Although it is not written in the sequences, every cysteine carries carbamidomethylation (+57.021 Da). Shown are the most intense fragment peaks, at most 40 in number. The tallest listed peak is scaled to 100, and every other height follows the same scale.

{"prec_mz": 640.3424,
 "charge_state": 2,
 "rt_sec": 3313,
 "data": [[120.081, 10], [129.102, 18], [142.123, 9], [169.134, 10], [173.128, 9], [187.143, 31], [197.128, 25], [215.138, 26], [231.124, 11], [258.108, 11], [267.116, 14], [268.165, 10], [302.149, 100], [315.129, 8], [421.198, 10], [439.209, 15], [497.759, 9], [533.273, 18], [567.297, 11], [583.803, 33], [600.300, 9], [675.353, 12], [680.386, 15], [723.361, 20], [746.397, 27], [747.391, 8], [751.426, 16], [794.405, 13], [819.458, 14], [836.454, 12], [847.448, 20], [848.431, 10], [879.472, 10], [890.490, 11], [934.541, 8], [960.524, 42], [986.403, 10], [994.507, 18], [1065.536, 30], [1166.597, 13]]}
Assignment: ITADQALKHPW, probability 0.99
Chemical formula: C59H90N16O16
Calculated mass: 1278.6721 Da
Share of listed intensity explained: 64%
Cleavages seen: 9 of 10
Protein: Calcium/calmodulin-dependent protein kinase type II subunit gamma (CAMK2G, Q13555)
Protein positions: 261-271
Organism: Homo sapiens
Measured neutral mass: 1278.670 Da
Fragment matches: 302.149: y2+, 439.209: y3+, 567.297: y4+, 680.386: y5+, 751.426: y6+, 879.472: y7+, 994.507: y8+, 497.759: y8++, 1065.536: y9+, 533.273: y9++, 1166.597: y10+, 583.803: y10++, 215.138: b2+, 600.300: b6+, 421.198: y3-H2O+, 197.128: b2-H2O+, 268.165: b3-H2O+, 960.524: b9-H2O+, 187.143: a2+, 315.129: internal-ADQ

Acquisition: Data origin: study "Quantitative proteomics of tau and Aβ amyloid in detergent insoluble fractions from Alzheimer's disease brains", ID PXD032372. Sample from Homo sapiens. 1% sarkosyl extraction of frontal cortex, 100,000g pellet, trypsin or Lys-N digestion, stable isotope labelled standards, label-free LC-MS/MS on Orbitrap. Recorded for this sample: material: frontal cortex; clinical group: Alzheimer's disease. The protease used was trypsin. Mass spectrometer Orbitrap Eclipse, fragmentation HCD.